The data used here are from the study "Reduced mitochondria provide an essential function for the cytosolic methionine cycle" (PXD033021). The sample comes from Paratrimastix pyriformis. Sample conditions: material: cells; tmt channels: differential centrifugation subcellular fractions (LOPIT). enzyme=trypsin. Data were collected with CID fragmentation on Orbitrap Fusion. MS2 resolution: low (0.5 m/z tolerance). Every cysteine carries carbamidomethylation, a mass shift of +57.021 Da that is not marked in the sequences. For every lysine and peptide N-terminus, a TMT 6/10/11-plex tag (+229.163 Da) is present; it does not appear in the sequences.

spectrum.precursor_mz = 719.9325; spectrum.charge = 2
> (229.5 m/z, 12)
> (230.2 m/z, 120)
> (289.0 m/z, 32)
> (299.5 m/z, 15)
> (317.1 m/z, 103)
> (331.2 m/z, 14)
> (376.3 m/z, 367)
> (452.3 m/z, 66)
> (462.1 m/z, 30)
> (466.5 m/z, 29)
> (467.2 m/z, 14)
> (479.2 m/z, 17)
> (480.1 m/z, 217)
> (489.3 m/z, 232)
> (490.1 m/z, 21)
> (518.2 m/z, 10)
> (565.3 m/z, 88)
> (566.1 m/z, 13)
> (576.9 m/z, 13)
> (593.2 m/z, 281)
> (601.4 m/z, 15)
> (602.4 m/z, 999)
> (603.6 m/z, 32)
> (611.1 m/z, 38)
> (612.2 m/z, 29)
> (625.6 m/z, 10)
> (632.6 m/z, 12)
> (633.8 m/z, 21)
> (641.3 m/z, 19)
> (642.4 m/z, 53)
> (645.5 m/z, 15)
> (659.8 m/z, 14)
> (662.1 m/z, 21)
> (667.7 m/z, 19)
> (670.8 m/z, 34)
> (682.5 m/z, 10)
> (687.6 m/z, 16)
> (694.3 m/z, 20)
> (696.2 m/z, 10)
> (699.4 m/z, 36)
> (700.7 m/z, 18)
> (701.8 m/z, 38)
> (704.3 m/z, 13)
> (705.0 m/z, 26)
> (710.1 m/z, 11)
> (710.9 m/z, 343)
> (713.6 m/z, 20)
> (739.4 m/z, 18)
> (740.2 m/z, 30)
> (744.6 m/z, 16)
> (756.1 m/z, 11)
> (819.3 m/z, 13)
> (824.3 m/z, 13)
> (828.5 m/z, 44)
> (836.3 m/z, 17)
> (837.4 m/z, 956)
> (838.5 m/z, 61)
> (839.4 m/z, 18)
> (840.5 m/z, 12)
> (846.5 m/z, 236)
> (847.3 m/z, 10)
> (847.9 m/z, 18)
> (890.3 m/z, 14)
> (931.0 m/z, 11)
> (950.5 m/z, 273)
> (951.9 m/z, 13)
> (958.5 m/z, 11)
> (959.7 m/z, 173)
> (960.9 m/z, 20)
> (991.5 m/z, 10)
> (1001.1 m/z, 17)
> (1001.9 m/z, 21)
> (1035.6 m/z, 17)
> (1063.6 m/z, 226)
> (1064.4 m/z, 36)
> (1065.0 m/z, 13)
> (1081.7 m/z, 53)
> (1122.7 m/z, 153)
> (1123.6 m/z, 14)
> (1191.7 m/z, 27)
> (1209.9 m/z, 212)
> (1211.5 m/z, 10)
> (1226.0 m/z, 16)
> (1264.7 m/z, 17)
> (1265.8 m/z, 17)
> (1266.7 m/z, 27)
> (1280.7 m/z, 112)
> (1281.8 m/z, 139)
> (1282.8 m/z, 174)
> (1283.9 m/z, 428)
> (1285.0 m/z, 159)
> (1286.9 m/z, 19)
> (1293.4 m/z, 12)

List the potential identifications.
{"SYIEDLLK": 0.99}

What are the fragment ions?
289.0 -> a1+, 317.1 -> b1+, 376.3 -> y1+, 452.3 -> a2+, 462.1 -> b2-H2O+, 480.1 -> b2+, 489.3 -> y2+, 565.3 -> a3+, 593.2 -> b3+, 602.4 -> y3+, 699.4 -> y4-H2O+, 710.9 -> precursor-H2O++, 828.5 -> y5-H2O+, 837.4 -> b5+, 838.5 -> b5+ 13C, 846.5 -> y5+, 847.3 -> y5+ 13C, 950.5 -> b6+, 959.7 -> y6+, 1063.6 -> b7+, 1122.7 -> y7+, 1123.6 -> y7+ 13C

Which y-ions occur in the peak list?
y1, y2, y3, y5, y6 and y7.

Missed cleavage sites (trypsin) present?
None present.

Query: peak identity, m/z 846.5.
The ion y5+ gives the peak at m/z 846.5; it corresponds to the last 5 residues (EDLLK), charge 1+.

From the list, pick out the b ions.
b1, b2, b3, b5, b6 and b7.